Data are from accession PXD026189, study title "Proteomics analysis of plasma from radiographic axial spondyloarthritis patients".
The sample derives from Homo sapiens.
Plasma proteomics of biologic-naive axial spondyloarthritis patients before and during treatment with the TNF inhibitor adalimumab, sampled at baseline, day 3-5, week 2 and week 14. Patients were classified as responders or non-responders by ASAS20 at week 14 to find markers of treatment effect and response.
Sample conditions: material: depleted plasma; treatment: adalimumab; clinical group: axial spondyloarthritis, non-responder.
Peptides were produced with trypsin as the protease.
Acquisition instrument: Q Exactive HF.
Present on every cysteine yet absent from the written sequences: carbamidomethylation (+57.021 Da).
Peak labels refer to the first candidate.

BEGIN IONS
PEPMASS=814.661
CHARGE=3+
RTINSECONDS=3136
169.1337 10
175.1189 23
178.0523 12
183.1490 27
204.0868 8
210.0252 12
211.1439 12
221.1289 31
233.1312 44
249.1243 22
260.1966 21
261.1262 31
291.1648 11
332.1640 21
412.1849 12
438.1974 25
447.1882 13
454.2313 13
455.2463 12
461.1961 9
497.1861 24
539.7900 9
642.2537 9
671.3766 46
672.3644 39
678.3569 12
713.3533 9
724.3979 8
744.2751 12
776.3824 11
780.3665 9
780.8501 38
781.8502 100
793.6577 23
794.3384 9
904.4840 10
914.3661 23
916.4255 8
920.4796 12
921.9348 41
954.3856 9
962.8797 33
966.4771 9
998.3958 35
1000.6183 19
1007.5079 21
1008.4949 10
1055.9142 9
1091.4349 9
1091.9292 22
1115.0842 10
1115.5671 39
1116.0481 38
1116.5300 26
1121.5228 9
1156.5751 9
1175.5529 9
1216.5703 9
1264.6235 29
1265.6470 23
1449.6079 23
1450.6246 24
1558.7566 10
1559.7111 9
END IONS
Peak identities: [(291.1648, "y3"), (454.2313, "y4"), (1449.6079, "y13"), (914.3661, "y16 2+"), (962.8797, "y17 2+"), (998.3958, "y18 2+"), (1055.9142, "y19 2+"), (1091.4349, "y20 2+"), (261.1262, "b2"), (332.1640, "b3"), (447.1882, "b4"), (713.3533, "y6-NH3"), (233.1312, "a2"), (1091.9292, "y20 2+ isotope")]
Call: M[Oxidation]LADAPPQDPSCCSGALYYGSK plus a calcium ion in place of two protons (+37.947 Da), site not determined
Reliability: 0.40
Other possibilities: other (confidence 0.60)
Measured neutral mass: 2440.961 Da